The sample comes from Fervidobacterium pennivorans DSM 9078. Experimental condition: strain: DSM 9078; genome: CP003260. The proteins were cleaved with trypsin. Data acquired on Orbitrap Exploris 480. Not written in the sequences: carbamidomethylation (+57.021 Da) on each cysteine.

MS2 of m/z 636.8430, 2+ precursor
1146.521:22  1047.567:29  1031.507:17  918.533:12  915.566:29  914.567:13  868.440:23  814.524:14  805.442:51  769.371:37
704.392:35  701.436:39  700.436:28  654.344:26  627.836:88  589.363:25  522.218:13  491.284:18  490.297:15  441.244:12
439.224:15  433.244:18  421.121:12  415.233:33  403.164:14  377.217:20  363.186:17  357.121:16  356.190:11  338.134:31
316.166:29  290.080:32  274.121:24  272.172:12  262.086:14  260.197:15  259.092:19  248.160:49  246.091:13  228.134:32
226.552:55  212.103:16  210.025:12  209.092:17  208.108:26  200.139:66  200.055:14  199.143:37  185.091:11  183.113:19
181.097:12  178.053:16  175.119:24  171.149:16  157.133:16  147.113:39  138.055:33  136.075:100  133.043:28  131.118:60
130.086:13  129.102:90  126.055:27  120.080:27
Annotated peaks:
175.119: y1 +R
377.217: y3 +TT
490.297: y4 +I
589.363: y5 +V
704.392: y6 +N[Deamidated]
805.442: y7 +T
918.533: y8 +L
1047.567: y9 +E
208.108: b2-H2O
209.092: b2-NH3
338.134: b3-NH3
627.836: precursor-H2O++
Shortlist:
#1 QPELTN[Deamidated]VITTR | 0.99
Calculated mass: 1271.6721 Da
Error: -0.5 ppm
Matched intensity: 21%
Cleavages seen: 8 of 10
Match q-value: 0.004
Protein: ATP synthase subunit c (atpE, H9UB90)
Species: Fervidobacterium pennivorans
Order taken from the database: Q1-P2